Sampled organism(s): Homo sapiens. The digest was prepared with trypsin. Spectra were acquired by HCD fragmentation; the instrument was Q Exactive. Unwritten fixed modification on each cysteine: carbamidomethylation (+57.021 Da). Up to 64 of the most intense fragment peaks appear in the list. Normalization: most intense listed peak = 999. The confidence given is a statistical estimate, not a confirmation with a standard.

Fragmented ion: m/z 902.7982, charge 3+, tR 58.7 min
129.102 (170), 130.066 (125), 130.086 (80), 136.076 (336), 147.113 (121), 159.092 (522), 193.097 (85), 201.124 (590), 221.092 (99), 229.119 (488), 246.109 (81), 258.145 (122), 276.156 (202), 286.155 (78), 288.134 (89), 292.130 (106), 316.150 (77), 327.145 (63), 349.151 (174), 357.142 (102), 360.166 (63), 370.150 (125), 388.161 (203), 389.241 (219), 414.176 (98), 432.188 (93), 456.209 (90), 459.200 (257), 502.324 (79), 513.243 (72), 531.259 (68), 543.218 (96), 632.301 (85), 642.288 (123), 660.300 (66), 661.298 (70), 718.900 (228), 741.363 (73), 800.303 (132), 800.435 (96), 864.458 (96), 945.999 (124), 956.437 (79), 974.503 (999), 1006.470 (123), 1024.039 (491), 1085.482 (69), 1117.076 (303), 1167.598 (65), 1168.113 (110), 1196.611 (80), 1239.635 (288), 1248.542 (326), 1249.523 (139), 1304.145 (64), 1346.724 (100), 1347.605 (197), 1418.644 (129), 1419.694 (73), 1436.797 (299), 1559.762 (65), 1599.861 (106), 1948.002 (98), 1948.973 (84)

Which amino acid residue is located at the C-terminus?
That is lysine (K).

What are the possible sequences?
VQ(deam)SGTWVGYQYPGYRGLQYLLEK (0.98)

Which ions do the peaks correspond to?
y1-H2O at 129.102, y2-NH3^2+ at 130.066, y1-NH3 at 130.086, immonium Y at 136.076, y1 at 147.113, immonium W at 159.092, internal GY-CO at 193.097, a2 at 201.124, internal GY at 221.092, b2 at 229.119, internal SGT at 246.109, y2-H2O at 258.145, y2 at 276.156, internal WV at 286.155, internal TW at 288.134, internal YQ at 292.130, b3 at 316.150, internal GYQ at 349.151, y3 at 389.241, internal SGTW at 432.188, b5-H2O at 456.209, y4 at 502.324, a6 at 632.301, b6-H2O at 642.288, b6 at 660.300, y12^2+ at 718.900, b7-H2O at 741.363, y13^2+ at 800.435, y14^2+ at 864.458, y15^2+ at 945.999, y16^2+ at 974.503, y17^2+ at 1024.039, y18^2+ at 1117.076, y19^2+ at 1167.598, y21^2+ at 1239.635, y22^2+ at 1304.145, y12 at 1436.797, y13 at 1599.861, y16 at 1948.002

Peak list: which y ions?
y1, y2, y3, y4, y12, y13, y14, y15, y16, y17, y18, y19, y21 and y22.

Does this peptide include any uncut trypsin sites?
Cleavage did not occur after R15; the total is 1.